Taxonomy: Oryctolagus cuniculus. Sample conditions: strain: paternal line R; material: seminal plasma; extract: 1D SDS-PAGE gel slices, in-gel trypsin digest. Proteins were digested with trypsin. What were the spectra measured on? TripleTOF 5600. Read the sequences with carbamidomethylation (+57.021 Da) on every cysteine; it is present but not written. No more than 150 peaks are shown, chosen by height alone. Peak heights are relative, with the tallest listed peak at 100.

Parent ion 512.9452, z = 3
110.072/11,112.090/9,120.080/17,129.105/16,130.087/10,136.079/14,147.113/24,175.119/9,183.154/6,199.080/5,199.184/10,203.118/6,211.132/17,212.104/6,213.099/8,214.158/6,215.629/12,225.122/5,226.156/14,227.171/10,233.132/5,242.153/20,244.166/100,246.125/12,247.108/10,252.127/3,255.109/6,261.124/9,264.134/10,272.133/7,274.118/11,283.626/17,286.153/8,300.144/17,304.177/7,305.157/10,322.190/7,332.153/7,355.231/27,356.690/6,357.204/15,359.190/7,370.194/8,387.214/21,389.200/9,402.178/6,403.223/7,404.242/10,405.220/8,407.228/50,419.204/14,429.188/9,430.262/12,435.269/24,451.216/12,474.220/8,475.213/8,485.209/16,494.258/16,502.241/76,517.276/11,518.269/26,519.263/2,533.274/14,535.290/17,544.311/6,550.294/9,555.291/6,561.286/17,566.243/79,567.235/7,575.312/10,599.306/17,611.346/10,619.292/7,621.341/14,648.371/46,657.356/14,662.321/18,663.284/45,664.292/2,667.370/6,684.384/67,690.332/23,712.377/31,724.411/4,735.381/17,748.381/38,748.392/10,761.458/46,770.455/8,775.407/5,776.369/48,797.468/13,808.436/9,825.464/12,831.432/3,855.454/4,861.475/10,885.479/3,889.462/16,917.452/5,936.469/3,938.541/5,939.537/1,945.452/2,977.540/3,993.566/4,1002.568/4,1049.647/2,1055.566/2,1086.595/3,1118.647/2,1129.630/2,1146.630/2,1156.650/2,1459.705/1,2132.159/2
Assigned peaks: 147.113 y(1), 244.166 y(2), 407.228 y(3), 535.290 y(4), 648.371 y(5), 761.458 y(6), 451.216 b(3), 566.243 b(4), 283.626 b(4)^2, 663.284 b(5), 332.153 b(5)^2, 776.369 b(6), 889.462 b(7), 1002.568 b(8), 130.087 y(1)-NH3, 226.156 y(2)-H2O, 517.276 y(4)-H2O, 518.269 y(4)-NH3, 387.214 b(3)-CH4SO, 502.241 b(4)-CH4SO, 712.377 b(6)-CH4SO, 825.464 b(7)-CH4SO, 748.381 a(6), 419.204 int(FRD), 120.080 Imm-F, 136.079 Imm-Y, 664.292 b(5) isotope
Candidate peptides:
#1 M[+15.9949]FRDPLLLQYPK, probability 0.99
Modifications: oxidation on M1; Chemical formula: C72H113N17O18S; Precursor mass error: -2.1 ppm; Backbone bonds with an ion: 9 of 11; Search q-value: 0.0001; Precursor neutral mass: 1535.814 Da